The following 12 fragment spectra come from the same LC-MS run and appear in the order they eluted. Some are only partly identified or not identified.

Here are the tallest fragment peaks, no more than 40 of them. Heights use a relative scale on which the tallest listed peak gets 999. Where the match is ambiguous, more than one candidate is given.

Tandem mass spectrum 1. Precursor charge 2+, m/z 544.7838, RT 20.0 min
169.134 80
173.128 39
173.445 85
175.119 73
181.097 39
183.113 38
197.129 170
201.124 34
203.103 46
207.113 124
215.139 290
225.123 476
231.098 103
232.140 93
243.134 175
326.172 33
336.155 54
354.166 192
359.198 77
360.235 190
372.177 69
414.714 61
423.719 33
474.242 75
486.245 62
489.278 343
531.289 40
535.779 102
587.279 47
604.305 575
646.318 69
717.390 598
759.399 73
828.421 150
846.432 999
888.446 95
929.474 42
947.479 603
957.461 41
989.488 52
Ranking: none found
Precursor neutral mass: 1087.553 Da

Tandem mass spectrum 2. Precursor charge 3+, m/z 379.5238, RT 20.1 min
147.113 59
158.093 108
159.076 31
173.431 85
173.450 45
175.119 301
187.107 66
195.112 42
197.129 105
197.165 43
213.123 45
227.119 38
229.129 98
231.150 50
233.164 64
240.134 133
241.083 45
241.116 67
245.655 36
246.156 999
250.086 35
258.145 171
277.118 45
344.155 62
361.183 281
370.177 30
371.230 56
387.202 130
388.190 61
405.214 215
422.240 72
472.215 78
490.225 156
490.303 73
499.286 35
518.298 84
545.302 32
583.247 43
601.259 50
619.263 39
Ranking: {"KEFIEEN(deam)AR": "confident"}
Theoretical neutral mass: 1135.5510 Da | Share of listed intensity explained: 75% | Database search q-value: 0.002 | Species: Clostridioides difficile | Precursor neutral mass: 1135.550 Da | Order not fixed by the main ion series: K1-E2
Matched peaks: 175.12 -> y(1), 246.16 -> y(2), 361.18 -> y(3), 490.23 -> y(4), 619.26 -> y(5), 258.15 -> b(2), 405.21 -> b(3), 518.30 -> b(4), 158.09 -> y(1)-NH3, 229.13 -> y(2)-NH3, 344.16 -> y(3)-NH3, 472.22 -> y(4)-H2O, 601.26 -> y(5)-H2O, 240.13 -> b(2)-H2O, 241.12 -> b(2)-NH3, 387.20 -> b(3)-H2O, 388.19 -> b(3)-NH3, 490.30 -> a(4), 277.12 -> EF internal

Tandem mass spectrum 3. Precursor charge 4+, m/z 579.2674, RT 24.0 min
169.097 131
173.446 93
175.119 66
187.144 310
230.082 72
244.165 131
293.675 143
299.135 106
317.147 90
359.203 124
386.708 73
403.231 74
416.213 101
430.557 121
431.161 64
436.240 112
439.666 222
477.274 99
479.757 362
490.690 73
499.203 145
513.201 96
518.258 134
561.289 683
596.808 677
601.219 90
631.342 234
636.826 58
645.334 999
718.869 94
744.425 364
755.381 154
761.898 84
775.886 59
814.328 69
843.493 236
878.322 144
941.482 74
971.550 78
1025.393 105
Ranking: {"YM(ox)H(ox)HYNFPAYSVGEARPSR": "doubtful", "YM(ox)HH(ox)YNFPAYSVGEARPSR": "doubtful"}
The peaks do not settle the modification site.
Precursor neutral mass: 2313.040 Da
Matched peaks, taking the likeliest candidate: 175.12 -> y(1), 359.20 -> y(3), 293.68 -> y(5)^2+, 386.71 -> y(7)^2+, 436.24 -> y(8)^2+, 479.76 -> y(9)^2+, 561.29 -> y(10)^2+, 596.81 -> y(11)^2+, 645.33 -> y(12)^2+, 430.56 -> y(12)^3+, 718.87 -> y(13)^2+, 775.89 -> y(14)^2+, 601.22 -> b(4), 878.32 -> b(6), 439.67 -> b(6)^2+, 1025.39 -> b(7), 513.20 -> b(7)^2+, 755.38 -> y(7)-NH3, 941.48 -> y(9)-NH3, 636.83 -> y(12)-NH3^2+, 814.33 -> b(6)-CH4SO, 169.10 -> PA internal, 518.26 -> PAYSV internal

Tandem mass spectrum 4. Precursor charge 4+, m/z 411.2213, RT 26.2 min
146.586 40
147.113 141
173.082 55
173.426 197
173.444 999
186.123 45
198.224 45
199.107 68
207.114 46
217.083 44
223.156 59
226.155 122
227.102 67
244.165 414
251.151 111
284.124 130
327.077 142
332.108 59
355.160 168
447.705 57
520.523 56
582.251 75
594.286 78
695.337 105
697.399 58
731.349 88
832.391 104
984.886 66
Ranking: {"TN(deam)DIHIHIPEGAVPK": "confident"}
Theoretical neutral mass: 1640.8522 Da | Share of listed intensity explained: 37% | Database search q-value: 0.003 | Species: Clostridioides difficile | Precursor neutral mass: 1640.856 Da | Order not fixed by the main ion series: T1-N2, I4-H5, I8-V13
Matched peaks: 147.11 -> y(1), 244.17 -> y(2), 217.08 -> b(2), 332.11 -> b(3), 582.25 -> b(5), 695.34 -> b(6), 832.39 -> b(7), 226.16 -> y(2)-H2O, 284.12 -> PEG internal, 355.16 -> PEGA internal

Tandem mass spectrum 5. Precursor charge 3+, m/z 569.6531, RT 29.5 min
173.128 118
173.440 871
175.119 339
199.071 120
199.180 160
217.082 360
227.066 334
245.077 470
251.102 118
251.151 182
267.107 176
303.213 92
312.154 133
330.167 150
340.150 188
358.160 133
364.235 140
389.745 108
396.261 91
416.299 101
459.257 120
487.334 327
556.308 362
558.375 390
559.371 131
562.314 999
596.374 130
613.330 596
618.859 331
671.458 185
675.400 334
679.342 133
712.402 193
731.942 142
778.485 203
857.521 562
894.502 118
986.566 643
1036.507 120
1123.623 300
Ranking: {"(ac)-DSIIIHEGELAALKR": "leaning"}
Precursor neutral mass: 1705.937 Da
Matched peaks: 175.12 -> y(1), 303.21 -> y(2), 416.30 -> y(3), 487.33 -> y(4), 558.38 -> y(5), 671.46 -> y(6), 857.52 -> y(8), 986.57 -> y(9), 1123.62 -> y(10), 562.31 -> y(10)^2+, 618.86 -> y(11)^2+, 675.40 -> y(12)^2+, 731.94 -> y(13)^2+, 245.08 -> b(2), 358.16 -> b(3), 1036.51 -> b(9), 227.07 -> b(2)-H2O, 340.15 -> b(3)-H2O, 217.08 -> a(2), 330.17 -> a(3), 251.15 -> IH internal, 267.11 -> HE internal, 364.24 -> IIH internal

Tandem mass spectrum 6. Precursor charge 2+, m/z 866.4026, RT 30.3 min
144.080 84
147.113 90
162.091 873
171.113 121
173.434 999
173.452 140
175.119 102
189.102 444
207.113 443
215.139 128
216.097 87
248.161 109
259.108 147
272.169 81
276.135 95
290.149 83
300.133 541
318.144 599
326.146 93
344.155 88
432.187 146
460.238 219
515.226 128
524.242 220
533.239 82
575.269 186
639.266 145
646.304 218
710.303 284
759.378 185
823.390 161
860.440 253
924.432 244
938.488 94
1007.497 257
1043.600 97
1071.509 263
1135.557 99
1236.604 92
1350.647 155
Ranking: {"(ac)-FQNTQFTIADM(ox)ETK": "fairly confident"}
Theoretical neutral mass: 1730.7822 Da | Share of listed intensity explained: 64% | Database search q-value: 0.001 | Species: Clostridioides difficile | Precursor neutral mass: 1730.791 Da | Order not fixed by the main ion series: F1-Q2, M11-E12
Matched peaks: 147.11 -> y(1), 248.16 -> y(2), 524.24 -> y(4), 639.27 -> y(5), 710.30 -> y(6), 823.39 -> y(7), 924.43 -> y(8), 1071.51 -> y(9), 318.14 -> b(2), 432.19 -> b(3), 533.24 -> b(4), 460.24 -> y(4)-CH4SO, 575.27 -> y(5)-CH4SO, 646.30 -> y(6)-CH4SO, 860.44 -> y(8)-CH4SO, 1135.56 -> y(10)-CH4SO, 1236.60 -> y(11)-CH4SO, 1350.65 -> y(12)-CH4SO, 300.13 -> b(2)-H2O, 515.23 -> b(4)-H2O, 162.09 -> a(1), 290.15 -> a(2), 215.14 -> TI internal, 216.10 -> NT internal, 276.14 -> QF internal, 326.15 -> QNT-H2O internal, 344.16 -> QNT internal

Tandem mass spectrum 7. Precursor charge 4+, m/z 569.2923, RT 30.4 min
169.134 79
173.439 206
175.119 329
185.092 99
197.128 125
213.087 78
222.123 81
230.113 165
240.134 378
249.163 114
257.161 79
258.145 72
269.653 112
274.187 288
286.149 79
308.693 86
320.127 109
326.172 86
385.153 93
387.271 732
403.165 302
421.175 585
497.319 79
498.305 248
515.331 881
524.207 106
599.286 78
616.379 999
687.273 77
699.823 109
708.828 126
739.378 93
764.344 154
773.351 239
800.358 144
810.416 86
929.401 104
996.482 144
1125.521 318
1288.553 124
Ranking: {"EKM(diox)PVELYHAGEEITQLVR": "fairly confident"}
Theoretical neutral mass: 2273.1362 Da | Share of listed intensity explained: 75% | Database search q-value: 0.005 | Species: Clostridioides difficile | Precursor neutral mass: 2273.140 Da | Order not fixed by the main ion series: E1-K2, P4-E12
Matched peaks: 175.12 -> y(1), 274.19 -> y(2), 387.27 -> y(3), 515.33 -> y(4), 616.38 -> y(5), 308.69 -> y(5)^2+, 258.15 -> b(2), 421.18 -> b(3), 708.83 -> b(12)^2+, 773.35 -> b(13)^2+, 257.16 -> y(2)-NH3, 497.32 -> y(4)-H2O, 498.31 -> y(4)-NH3, 240.13 -> b(2)-H2O, 403.17 -> b(3)-H2O, 599.29 -> b(5)-H2O, 699.82 -> b(12)-H2O^2+, 764.34 -> b(13)-H2O^2+, 169.13 -> PV-CO internal, 197.13 -> PV internal, 230.11 -> TQ internal, 326.17 -> PVE internal, 739.38 -> PVELYH internal

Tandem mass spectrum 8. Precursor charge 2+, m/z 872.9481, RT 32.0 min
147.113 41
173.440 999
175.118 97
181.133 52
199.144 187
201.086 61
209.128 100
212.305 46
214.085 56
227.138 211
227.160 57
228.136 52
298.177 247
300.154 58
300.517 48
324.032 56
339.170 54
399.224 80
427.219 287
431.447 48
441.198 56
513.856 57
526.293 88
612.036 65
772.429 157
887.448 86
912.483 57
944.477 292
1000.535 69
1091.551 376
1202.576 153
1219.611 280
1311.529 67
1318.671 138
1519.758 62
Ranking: {"(ac)-ALAEVQFGDENQIIR": "fairly confident"}
Theoretical neutral mass: 1743.8792 Da | Share of listed intensity explained: 61% | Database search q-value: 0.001 | Species: Clostridioides difficile | Precursor neutral mass: 1743.882 Da | Order not fixed by the main ion series: A1-L2, E10-I14
Matched peaks: 175.12 -> y(1), 772.43 -> y(6), 887.45 -> y(7), 944.48 -> y(8), 1091.55 -> y(9), 1219.61 -> y(10), 1318.67 -> y(11), 227.14 -> b(2), 298.18 -> b(3), 427.22 -> b(4), 526.29 -> b(5), 1202.58 -> y(10)-NH3, 209.13 -> b(2)-H2O, 199.14 -> a(2), 399.22 -> a(4), 201.09 -> AE internal, 228.14 -> VQ internal, 300.15 -> AEV internal

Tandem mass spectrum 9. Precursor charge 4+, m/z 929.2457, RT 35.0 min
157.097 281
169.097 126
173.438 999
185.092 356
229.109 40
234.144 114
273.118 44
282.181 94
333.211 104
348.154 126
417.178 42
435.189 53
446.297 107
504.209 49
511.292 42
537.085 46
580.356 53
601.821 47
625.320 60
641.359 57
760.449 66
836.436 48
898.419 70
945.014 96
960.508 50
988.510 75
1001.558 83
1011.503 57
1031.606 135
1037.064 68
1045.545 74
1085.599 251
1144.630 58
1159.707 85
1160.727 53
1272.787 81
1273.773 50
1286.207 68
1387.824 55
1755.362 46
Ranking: {"(+26)-SAYSSGKPAIGVGAGNTPAIIDDSADIKTAVNSILVSK": "tentative"}
Precursor neutral mass: 3712.954 Da
Matched peaks: 234.14 -> y(2), 333.21 -> y(3), 446.30 -> y(4), 760.45 -> y(7), 1031.61 -> y(10), 1159.71 -> y(11), 580.36 -> y(11)^2+, 1272.79 -> y(12), 1387.82 -> y(13), 945.01 -> y(18)^2+, 1001.56 -> y(19)^2+, 1037.06 -> y(20)^2+, 1085.60 -> y(21)^2+, 185.09 -> b(2), 348.15 -> b(3), 435.19 -> b(4), 988.51 -> b(10), 1045.55 -> b(11), 417.18 -> b(4)-H2O, 504.21 -> b(5)-H2O, 157.10 -> a(2), 960.51 -> a(10), 169.10 -> PA internal, 273.12 -> GNT internal, 282.18 -> PAI internal, 625.32 -> PAIIDD internal

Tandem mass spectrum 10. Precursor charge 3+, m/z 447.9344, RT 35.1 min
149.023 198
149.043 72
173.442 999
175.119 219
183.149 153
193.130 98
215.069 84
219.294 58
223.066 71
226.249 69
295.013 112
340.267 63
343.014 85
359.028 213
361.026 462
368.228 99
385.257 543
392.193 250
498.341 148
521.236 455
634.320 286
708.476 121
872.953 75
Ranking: {"(+26)-IDHELPLIPLR": "fairly confident"}
Theoretical neutral mass: 1340.7816 Da | Share of listed intensity explained: 45% | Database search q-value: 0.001 | Species: Clostridioides difficile | Precursor neutral mass: 1340.781 Da | Order not fixed by the main ion series: I1-H3, P6-L7, P9-L10
Matched peaks: 175.12 -> y(1), 385.26 -> y(3), 193.13 -> y(3)^2+, 498.34 -> y(4), 708.48 -> y(6), 392.19 -> b(3), 521.24 -> b(4), 634.32 -> b(5), 368.23 -> y(3)-NH3

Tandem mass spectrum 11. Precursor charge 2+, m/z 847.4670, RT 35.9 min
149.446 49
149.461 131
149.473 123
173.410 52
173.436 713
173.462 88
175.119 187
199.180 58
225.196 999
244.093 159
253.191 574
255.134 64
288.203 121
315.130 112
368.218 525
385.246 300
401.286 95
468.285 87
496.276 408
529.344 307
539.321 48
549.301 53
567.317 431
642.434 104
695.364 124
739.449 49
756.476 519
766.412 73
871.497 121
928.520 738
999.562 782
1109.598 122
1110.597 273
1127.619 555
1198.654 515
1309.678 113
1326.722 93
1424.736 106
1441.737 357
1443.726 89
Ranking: {"(+26)-LLDQAQAGDNIGALLR": "fairly confident"}
Theoretical neutral mass: 1692.9159 Da | Share of listed intensity explained: 84% | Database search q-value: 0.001 | Species: Clostridioides difficile | Precursor neutral mass: 1692.919 Da | Order not fixed by the main ion series: L1-L2, G12-A13
Matched peaks: 175.12 -> y(1), 288.20 -> y(2), 401.29 -> y(3), 529.34 -> y(5), 642.43 -> y(6), 756.48 -> y(7), 871.50 -> y(8), 928.52 -> y(9), 999.56 -> y(10), 1127.62 -> y(11), 1198.65 -> y(12), 1326.72 -> y(13), 1441.74 -> y(14), 253.19 -> b(2), 368.22 -> b(3), 496.28 -> b(4), 567.32 -> b(5), 695.36 -> b(6), 766.41 -> b(7), 739.45 -> y(7)-NH3, 1109.60 -> y(11)-H2O, 1110.60 -> y(11)-NH3, 1309.68 -> y(13)-NH3, 1424.74 -> y(14)-NH3, 549.30 -> b(5)-H2O, 225.20 -> a(2), 468.29 -> a(4), 539.32 -> a(5), 244.09 -> DQ internal, 315.13 -> DQA internal

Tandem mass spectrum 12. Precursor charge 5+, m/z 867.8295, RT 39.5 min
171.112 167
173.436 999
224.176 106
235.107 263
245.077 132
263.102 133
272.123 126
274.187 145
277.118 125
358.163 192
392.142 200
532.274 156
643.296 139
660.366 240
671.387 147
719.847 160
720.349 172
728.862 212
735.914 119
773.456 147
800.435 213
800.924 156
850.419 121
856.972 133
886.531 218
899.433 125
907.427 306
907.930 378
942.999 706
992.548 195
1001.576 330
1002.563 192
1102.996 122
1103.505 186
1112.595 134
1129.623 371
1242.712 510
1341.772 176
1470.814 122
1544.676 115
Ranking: not identified
Precursor neutral mass: 4334.111 Da

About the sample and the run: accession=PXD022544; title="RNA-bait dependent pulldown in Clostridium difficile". Organism(s): Clostridioides difficile 630. Sample conditions: strain: 630; material: cell lysate; extract: RNA-bait pull-down eluate (streptavidin beads). Enzyme used for proteolysis: trypsin. Instrument used: Orbitrap Fusion. Fragmentation used: HCD.